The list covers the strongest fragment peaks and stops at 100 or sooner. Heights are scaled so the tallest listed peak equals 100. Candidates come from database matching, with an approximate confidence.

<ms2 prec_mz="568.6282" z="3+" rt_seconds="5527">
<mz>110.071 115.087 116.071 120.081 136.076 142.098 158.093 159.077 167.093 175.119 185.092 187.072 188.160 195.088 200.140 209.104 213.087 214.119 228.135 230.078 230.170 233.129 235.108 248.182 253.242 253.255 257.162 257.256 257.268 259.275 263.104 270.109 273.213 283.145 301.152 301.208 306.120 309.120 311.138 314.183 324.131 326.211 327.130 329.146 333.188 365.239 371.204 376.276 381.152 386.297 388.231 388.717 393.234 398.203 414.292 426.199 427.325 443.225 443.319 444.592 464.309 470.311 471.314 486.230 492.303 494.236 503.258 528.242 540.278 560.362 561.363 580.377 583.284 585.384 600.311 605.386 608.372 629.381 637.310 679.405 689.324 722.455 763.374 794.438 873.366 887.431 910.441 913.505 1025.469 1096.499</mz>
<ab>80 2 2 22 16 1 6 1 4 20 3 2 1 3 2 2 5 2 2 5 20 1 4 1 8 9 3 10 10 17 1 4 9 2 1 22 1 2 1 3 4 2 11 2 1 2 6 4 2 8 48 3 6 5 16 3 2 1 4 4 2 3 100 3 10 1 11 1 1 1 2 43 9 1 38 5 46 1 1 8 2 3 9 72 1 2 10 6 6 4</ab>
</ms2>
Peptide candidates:
1) [+229.1629]-AIGHADFYPN[+0.9840]GGVR (confidence 99%)
PTMs: a TMT 6/10/11-plex tag on the N-terminus and deamidation on N10; Calculated monoisotopic mass: 1702.8630 Da; Precursor error: -0.1 ppm; Intensity explained: 83%; Bond coverage: 11 of 13; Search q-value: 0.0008; Protein's organism: Mytilus galloprovincialis
Matched peaks:
* 110.071 = imm(H)
* 120.081 = imm(F)
* 136.076 = imm(Y)
* 158.093 = y(1)-NH3
* 159.077 = internal AD-CO
* 167.093 = internal GH-CO
* 175.119 = y(1)
* 185.092 = internal PN[+0.9840]-CO
* 187.072 = internal AD
* 195.088 = internal GH
* 209.104 = internal HA
* 213.087 = internal PN[+0.9840]
* 214.119 = internal GGV
* 230.078 = internal N[+0.9840]GG
* 230.170 = intact tag
* 235.108 = internal DF-CO
* 257.162 = y(2)-NH3
* 263.104 = internal DF
* 270.109 = internal PN[+0.9840]G
* 273.213 = a(1)
* 283.145 = internal FY-CO
* 301.208 = b(1)
* 311.138 = internal FY
* 314.183 = y(3)-NH3
* 324.131 = internal HAD
* 327.130 = internal PN[+0.9840]GG
* 329.146 = internal N[+0.9840]GGV
* 371.204 = y(4)-NH3
* 381.152 = internal GHAD
* 386.297 = a(2)
* 388.231 = y(4)
* 388.717 = b(6)-H2O++
* 414.292 = b(2)
* 426.199 = internal PN[+0.9840]GGV
* 443.319 = a(3)
* 471.314 = b(3)
* 486.230 = y(5)-NH3
* 503.258 = y(5)
* 580.377 = a(4)
* 583.284 = y(6)-NH3
* 600.311 = y(6)
* 608.372 = b(4)
* 679.405 = b(5)
* 763.374 = y(7)
* 794.438 = b(6)
* 910.441 = y(8)
* 1025.469 = y(9)
* 1096.499 = y(10)

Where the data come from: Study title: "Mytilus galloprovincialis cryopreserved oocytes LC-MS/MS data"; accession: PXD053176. Source organism: Mytilus galloprovincialis. Recorded for this sample: material: oocytes; multiplexed conditions: seawater control, DMSO 1.5 M, ethylene glycol 1.5 M, each cryoprotectant with flash freezing or monitored slow freezing; fraction: 4. The digestion used trypsin. Which instrument? LTQ Orbitrap Elite.